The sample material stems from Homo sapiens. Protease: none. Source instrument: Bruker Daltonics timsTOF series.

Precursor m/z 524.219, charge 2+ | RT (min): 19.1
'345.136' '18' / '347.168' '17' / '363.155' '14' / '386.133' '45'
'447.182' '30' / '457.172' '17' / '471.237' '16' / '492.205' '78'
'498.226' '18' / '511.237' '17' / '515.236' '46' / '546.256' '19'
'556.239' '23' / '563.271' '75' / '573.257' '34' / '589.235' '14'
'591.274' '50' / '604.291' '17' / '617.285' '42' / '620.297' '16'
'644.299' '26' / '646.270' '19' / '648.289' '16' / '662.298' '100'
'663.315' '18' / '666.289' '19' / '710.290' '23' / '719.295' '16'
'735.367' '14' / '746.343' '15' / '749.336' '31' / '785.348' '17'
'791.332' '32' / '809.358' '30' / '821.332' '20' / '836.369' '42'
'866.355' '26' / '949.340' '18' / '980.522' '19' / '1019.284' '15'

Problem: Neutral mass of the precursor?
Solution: 1046.423 Da, found by subtracting 1.00728 from the m/z and multiplying the difference by 2.

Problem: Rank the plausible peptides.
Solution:
1. FSEQVAM[Oxidation]GY [very high, 99%]

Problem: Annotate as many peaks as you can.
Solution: 662.30 is b6, 492.21 is b4, 563.27 is a5, 591.27 is b5, 386.13 is y3, 836.37 is y8-CH4SO, 573.26 is b5-H2O, 791.33 is b7-H2O, 749.34 is y7-CH4SO, 809.36 is b7, 644.30 is b6-H2O, 866.36 is b8, 556.24 is y5, 345.14 is int(SEQ), 457.17 is y4, 620.30 is y6-CH4SO